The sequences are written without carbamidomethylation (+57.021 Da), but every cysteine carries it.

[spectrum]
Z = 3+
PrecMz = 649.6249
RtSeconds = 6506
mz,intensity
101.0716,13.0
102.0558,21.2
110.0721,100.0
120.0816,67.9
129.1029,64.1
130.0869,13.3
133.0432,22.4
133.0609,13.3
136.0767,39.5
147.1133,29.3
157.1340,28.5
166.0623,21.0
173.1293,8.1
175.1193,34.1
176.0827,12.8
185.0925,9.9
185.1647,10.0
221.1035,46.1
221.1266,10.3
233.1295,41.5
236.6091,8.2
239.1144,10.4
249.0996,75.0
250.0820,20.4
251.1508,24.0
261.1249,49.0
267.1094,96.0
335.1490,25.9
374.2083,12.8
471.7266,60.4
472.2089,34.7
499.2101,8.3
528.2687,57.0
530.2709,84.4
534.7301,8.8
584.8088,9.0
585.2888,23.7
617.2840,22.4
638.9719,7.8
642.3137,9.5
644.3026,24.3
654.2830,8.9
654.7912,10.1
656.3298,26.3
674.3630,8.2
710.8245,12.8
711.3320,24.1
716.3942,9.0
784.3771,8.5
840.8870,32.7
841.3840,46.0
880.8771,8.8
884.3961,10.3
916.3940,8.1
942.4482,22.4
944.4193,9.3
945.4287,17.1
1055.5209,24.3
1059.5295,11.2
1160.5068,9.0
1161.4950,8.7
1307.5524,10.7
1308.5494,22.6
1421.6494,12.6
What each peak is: 101.0716 [imm(Q)] | 102.0558 [a1] | 110.0721 [imm(H)] | 120.0816 [imm(F)] | 133.0432 [imm(C(cam))] | 136.0767 [imm(Y)] | 175.1193 [y1] | 236.6091 [y3²⁺] | 239.1144 [a2] | 249.0996 [b2-H2O] | 267.1094 [b2] | 335.1490 [y2] | 374.2083 [internal-PYL] | 472.2089 [y3] | 585.2888 [y4] | 654.2830 [y10²⁺] | 656.3298 [y5] | 710.8245 [y11²⁺] | 784.3771 [y6] | 840.8870 [y13²⁺] | 841.3840 [y13²⁺ iso1] | 944.4193 [y7] | 1160.5068 [y9] | 1307.5524 [y10]
Peptide candidates:
  EHPYLFSQ(deam)CQAIHCR | 98%
PTMs: deamidation on Q8 | Monoisotopic mass: 1945.8563 Da | Mass error: -1.8 ppm | Explained intensity: 46% | Cleavages seen: 11 of 14

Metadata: The sample was prepared from Homo sapiens. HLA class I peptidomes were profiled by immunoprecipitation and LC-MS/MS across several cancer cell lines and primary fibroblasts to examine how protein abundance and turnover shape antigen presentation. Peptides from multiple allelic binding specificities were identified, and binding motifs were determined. Recorded for this sample: material: cells; extract: HLA class I bound peptides (immunoprecipitation); fraction: SCX fraction 3. Frag. method: HCD.